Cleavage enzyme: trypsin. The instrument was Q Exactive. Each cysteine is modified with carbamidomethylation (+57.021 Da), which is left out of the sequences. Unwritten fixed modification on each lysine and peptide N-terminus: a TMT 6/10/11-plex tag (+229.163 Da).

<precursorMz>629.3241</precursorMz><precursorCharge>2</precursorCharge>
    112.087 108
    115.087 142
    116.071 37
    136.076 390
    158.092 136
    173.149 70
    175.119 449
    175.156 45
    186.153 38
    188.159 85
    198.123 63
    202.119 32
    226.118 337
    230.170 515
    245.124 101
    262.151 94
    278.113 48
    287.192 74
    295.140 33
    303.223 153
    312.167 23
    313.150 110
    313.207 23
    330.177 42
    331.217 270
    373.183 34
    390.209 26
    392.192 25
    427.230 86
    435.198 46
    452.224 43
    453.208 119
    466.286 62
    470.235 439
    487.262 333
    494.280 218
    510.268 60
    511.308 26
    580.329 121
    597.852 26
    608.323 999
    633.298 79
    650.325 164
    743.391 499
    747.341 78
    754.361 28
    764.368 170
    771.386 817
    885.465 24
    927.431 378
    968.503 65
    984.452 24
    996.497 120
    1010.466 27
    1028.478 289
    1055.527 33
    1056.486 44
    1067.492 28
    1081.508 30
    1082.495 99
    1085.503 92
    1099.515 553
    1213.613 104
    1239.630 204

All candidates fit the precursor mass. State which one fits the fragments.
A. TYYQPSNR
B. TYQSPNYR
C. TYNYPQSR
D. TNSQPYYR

Answer: C, TYNYPQSR.

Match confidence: almost certain
Explained peaks:
608.323  b3
771.386  b4
230.170  whole tag
743.391  a4
175.119  y1
470.235  y4-NH3
136.076  immonium Y
927.431  y7
226.118  int(PQ)
487.262  y4
331.217  b1
494.280  b2
764.368  y6
650.325  y5
303.223  a1
158.092  y1-NH3
580.329  a3
996.497  b6
313.150  int(PQS)
112.087  immonium R-NH3
245.124  y2-NH3
262.151  y2
633.298  y5-NH3
747.341  y6-NH3
968.503  a6
198.123  int(PQ-CO)
466.286  a2
278.113  int(YN)
373.183  y3-NH3
295.140  int(PQS-H2O)
754.361  b4-NH3
390.209  y3